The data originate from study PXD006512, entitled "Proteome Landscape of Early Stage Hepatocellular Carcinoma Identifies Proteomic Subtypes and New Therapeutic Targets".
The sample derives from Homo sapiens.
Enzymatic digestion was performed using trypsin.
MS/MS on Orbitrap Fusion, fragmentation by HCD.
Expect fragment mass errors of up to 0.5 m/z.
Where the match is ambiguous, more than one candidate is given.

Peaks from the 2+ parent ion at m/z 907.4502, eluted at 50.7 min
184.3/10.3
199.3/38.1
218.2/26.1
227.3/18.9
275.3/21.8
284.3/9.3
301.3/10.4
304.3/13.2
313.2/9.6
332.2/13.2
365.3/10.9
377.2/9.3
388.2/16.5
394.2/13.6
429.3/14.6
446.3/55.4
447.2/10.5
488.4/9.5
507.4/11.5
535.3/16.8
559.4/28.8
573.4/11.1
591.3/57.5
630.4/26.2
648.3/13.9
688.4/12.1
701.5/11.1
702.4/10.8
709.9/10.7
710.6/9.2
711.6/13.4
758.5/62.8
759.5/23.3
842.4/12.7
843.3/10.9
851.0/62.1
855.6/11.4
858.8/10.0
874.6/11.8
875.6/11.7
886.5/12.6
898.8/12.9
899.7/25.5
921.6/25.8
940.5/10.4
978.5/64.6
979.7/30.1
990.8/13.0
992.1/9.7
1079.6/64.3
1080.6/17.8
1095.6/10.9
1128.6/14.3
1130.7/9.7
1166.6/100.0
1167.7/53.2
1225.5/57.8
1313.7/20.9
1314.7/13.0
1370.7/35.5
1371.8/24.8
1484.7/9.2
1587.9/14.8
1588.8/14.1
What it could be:
1. LLGC(+57.02)GFSTGYGAAINNAK, confident, 99%
Modified residues: carbamidomethylation on C4
Formula: C79H124N22O25S
Theoretical neutral mass: 1812.8829 Da
Precursor error: +1.6 ppm
Explained intensity: 63%
Source protein: All-trans-retinol dehydrogenase [NAD(+)] ADH4 (ADH4, P08319)
Residues: 177-194
Order not shown by the fragments: A17-K18
Fragment annotation:
mz,ion
218.2,y2
332.2,y3
446.3,y4
559.4,y5
630.4,y6
701.5,y7
758.5,y8
921.6,y9
978.5,y10
1079.6,y11
1166.6,y12
1313.7,y13
1370.7,y14
1587.9,y16
851.0,y17²⁺
227.3,b2
284.3,b3
648.3,b6
429.3,y4-NH3
1095.6,b11-H2O
199.3,a2
447.2,y4 13C
759.5,y8 13C
979.7,y10 13C
1080.6,y11 13C
1167.7,y12 13C
1314.7,y13 13C
1371.8,y14 13C
1588.8,y16 13C